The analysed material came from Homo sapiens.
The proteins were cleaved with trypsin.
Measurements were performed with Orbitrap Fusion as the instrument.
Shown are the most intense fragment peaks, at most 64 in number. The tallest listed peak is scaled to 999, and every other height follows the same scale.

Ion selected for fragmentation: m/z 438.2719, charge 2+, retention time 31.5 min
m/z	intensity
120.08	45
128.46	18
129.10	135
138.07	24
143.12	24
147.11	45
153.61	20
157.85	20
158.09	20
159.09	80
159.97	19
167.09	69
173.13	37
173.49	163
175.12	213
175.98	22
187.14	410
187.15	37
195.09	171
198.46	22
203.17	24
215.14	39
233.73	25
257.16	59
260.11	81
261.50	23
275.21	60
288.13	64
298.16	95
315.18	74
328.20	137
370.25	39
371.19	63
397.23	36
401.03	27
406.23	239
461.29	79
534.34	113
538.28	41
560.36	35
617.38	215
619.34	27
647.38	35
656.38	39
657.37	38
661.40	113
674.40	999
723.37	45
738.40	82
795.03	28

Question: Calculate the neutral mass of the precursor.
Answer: Applying (m/z − 1.00728) × 2 yields 874.529 Da.

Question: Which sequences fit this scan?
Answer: TLTVWKK (0.98)

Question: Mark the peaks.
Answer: 187.14: a2; 129.10: y1-18; 661.40: y5; 159.09: W immonium; 461.29: y3; 275.21: y2; 147.11: y1; 215.14: b2; 560.36: y4